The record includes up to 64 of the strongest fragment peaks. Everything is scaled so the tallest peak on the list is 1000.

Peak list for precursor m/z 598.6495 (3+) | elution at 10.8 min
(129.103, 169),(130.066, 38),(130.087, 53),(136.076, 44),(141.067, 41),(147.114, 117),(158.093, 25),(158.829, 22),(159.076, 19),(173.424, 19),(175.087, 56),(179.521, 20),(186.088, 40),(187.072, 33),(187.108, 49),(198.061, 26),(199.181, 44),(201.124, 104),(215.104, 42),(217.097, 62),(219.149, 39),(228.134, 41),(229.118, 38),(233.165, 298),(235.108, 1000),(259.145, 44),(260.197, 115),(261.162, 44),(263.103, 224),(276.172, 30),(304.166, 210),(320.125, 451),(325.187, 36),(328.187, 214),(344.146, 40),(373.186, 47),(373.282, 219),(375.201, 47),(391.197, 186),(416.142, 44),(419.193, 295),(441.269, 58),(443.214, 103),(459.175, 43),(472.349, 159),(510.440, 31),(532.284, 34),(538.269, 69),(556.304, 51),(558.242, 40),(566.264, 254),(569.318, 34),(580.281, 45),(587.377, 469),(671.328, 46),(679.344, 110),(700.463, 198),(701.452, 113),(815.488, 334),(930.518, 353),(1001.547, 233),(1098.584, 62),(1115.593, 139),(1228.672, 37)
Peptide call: DFDVFINADGIDVLIK, highly likely, 90%
Modifications: none
Cleavages seen: 7 of 15
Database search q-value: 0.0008
Peak assignments:
a_2	235.108
y_5	587.377
b_2	263.103
y_3	373.282
IDV internal	328.187
y_6	700.463
y_1-H2O	129.103
y_4	472.349
y_1	147.114
y_2	260.197
IDVL internal	441.269
y_1-NH3	130.087
FIN internal	375.201

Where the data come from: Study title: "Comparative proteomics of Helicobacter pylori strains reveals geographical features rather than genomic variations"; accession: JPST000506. Sample conditions: organism: Helicobacter pylori. The proteins had been digested by trypsin.